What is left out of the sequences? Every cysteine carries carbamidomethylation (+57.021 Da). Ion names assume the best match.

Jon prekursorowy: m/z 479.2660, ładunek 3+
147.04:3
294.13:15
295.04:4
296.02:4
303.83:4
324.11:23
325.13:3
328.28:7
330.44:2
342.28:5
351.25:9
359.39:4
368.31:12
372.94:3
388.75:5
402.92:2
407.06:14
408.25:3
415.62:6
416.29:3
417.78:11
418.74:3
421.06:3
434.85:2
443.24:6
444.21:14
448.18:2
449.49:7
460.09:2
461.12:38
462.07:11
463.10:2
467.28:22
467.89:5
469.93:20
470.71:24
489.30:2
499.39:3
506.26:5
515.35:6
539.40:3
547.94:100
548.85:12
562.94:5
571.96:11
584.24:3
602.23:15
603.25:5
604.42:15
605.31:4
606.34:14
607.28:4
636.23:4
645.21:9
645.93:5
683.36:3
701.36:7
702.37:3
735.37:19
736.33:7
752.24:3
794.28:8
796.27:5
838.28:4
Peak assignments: 147.04 = y1 +K; 294.13 = y2 +F; 606.34 = y5 +QAL; 735.37 = y6 +E; 368.31 = y6²⁺; 417.78 = y7²⁺ +V; 499.39 = y8²⁺ +Y; 547.94 = y9²⁺ +P; 604.42 = y10²⁺ +L; 602.23 = b5; 701.36 = b6 +V; 351.25 = b6²⁺; 571.96 = b10²⁺; 324.11 = b3-H2O; 584.24 = b5-H2O; 683.36 = b6-H2O; 470.71 = b8-H2O²⁺; 603.25 = b5 isotope; 607.28 = y5 isotope; 702.37 = b6 isotope; 736.33 = y6 isotope
Best candidate: EVLPYVEQALFK
Confidence: 99%
Share of listed intensity explained: 52%
Backbone bonds with an ion: 8 of 11
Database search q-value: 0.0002
Protein match: Uncharacterized protein (CHLRE_07g352850v5, A8IUC3)
Order not shown by the fragments: E1-V2, Q8-L10

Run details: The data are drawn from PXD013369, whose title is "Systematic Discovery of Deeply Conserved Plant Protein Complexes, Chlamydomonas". Material from Chlamydomonas reinhardtii was analysed. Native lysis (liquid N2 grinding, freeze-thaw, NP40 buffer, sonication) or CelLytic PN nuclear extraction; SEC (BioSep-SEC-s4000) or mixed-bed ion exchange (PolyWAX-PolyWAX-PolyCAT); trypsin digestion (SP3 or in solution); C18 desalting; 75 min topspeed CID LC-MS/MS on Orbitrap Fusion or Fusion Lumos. Sample conditions: run type: fraction series; strain: UTEX 2337 (cell wall-less); material: whole cells; extract: nuclear extract (CelLytic PN kit); method: size exclusion fractionation (BioSep-SEC-s4000), Orbitrap Fusion; fraction: 14. Digestion protease: trypsin. Fragment masses are of low resolution, good to about 0.5 m/z.